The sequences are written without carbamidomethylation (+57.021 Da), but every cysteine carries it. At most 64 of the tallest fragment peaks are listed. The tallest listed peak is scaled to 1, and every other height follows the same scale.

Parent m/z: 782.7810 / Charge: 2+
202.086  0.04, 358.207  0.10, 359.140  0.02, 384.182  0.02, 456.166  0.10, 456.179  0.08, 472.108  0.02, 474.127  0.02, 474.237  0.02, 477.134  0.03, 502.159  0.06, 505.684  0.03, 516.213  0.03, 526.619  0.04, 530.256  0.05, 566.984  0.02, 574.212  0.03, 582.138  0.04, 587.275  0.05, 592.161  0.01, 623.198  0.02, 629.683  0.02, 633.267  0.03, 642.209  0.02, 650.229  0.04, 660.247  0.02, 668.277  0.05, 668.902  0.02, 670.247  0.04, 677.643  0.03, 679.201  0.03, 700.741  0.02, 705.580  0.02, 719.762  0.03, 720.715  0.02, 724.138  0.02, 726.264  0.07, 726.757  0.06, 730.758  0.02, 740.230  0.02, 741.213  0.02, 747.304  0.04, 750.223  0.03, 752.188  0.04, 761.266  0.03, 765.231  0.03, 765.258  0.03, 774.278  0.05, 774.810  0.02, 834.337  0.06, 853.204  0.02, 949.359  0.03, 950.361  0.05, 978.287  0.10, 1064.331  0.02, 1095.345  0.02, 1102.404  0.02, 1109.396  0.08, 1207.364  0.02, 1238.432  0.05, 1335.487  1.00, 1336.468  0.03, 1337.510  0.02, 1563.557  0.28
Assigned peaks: 358.207 (y3 +PNK); 530.256 (y5 +GD); 587.275 (y6 +G); 747.304 (y7 +C); 834.337 (y8 +S); 949.359 (y9 +D); 1109.396 (y10 +C); 1238.432 (y11 +E); 1335.487 (y12 +P); 456.166 (b4); 978.287 (b8); 1207.364 (b11 +GGD); 774.278 (precursor-17(2+)); 502.159 (int DPEC)
Top hit: NDPECDSCGGDPNK
Reliability: very strong
Modified residues: only the fixed ones
Elemental formula: C58H89N19O28S2
Calculated monoisotopic mass: 1563.5566 Da
Cleavages seen: 9 of 13
Source protein: E3 ubiquitin-protein ligase UHRF (UHRF2, F1MFX7)
Position in protein: 328-341
Taxon: Bos taurus

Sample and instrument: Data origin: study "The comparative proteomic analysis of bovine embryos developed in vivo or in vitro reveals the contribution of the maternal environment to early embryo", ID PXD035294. Biological source: Bos taurus. For digestion, trypsin was used. For these measurements the instrument was timsTOF.